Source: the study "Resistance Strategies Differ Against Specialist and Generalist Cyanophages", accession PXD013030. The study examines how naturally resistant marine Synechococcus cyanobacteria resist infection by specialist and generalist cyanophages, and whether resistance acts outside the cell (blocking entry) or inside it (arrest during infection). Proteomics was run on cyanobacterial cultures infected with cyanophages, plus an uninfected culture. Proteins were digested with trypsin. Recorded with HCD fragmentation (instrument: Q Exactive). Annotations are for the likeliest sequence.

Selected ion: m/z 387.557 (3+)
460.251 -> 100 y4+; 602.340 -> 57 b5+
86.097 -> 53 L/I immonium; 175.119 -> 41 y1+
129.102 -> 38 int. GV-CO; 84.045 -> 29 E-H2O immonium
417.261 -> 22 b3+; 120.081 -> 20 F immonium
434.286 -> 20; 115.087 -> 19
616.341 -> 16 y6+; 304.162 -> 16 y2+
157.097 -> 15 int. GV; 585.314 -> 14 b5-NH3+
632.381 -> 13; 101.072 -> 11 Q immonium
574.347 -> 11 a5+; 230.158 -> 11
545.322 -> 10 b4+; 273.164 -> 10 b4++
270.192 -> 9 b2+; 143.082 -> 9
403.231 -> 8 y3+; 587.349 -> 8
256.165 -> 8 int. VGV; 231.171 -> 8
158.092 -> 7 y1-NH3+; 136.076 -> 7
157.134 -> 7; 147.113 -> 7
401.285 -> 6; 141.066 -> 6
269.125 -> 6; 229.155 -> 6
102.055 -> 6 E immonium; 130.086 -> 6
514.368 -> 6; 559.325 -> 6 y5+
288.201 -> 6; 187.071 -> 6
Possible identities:
  RIFQGVGVER | 0.99
Mods: none; Molecular formula: C51H85N17O14; Theoretical neutral mass: 1159.6462 Da; Matched intensity: 76%; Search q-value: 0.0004; Order not shown by the fragments: R1-I2